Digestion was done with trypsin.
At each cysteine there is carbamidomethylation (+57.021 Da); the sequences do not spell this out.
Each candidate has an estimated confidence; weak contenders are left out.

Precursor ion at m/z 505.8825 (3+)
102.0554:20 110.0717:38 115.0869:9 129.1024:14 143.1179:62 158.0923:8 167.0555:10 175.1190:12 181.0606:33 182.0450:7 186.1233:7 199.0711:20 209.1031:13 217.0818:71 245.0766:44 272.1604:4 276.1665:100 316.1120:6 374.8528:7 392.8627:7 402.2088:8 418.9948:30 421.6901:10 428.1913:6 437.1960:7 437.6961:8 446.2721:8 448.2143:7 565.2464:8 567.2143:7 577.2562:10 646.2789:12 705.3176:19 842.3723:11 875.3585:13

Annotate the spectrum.
y2+	276.1665
a2+	217.0818
b2+	245.0766
imm(H)	110.0717
imm(E)	102.0554
y6+	705.3176
int AH	209.1031
y1+	175.1190
y7+	842.3723
y7++	421.6901
y5+	577.2562
y1-NH3+	158.0923
y10++	565.2464
y4+	448.2143
b3+	316.1120

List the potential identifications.
DEAASEAHQEGDTR [99%]